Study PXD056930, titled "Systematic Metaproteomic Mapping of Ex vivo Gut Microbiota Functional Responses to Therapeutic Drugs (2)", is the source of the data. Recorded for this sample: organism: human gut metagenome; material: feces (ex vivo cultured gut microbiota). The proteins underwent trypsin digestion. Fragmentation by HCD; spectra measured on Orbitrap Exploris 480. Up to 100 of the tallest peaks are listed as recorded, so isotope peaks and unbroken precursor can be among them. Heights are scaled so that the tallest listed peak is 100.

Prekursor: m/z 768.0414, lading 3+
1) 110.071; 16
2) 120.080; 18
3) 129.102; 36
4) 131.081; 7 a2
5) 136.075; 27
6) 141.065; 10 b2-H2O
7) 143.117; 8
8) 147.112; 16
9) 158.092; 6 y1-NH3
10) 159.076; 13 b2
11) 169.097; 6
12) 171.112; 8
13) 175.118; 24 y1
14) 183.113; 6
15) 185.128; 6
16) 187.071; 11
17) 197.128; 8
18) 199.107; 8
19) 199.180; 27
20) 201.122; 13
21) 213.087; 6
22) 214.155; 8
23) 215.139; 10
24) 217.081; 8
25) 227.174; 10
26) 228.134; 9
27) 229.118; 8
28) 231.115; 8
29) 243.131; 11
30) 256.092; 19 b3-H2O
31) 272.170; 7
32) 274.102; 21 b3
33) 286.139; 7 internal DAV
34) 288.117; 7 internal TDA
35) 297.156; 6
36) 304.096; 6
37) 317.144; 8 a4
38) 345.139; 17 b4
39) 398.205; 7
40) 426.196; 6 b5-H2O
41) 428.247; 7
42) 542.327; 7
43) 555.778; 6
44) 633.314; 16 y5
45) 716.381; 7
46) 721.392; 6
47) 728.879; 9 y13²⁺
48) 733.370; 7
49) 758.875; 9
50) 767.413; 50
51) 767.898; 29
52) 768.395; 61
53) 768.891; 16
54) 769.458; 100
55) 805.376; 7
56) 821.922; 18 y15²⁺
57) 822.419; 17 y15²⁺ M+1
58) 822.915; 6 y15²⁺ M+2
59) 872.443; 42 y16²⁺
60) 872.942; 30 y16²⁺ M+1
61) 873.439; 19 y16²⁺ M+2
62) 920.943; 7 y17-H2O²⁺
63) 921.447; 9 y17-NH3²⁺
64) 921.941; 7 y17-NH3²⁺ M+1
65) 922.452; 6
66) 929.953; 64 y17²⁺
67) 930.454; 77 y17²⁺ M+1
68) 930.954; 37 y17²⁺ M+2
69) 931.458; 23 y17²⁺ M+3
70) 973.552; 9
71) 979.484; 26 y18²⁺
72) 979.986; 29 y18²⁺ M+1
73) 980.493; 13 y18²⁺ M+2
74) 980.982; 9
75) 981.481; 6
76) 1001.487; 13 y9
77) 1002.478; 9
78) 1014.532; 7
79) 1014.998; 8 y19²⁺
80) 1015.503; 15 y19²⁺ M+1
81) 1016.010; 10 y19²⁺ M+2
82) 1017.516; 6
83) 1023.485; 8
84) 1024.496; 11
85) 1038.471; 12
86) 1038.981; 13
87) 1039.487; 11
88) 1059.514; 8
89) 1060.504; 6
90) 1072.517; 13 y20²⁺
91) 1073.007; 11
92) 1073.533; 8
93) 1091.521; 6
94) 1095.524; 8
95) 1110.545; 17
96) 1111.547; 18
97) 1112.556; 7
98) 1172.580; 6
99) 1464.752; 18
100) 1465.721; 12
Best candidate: GTDAVDTGESIRVPVGDQC(+57.02)LGR
Probability: 99%
Formula: C93H156N30O36S
Monoisotopic mass: 2301.1019 Da
Mass error: +0.2 ppm
Share of listed intensity explained: 43%
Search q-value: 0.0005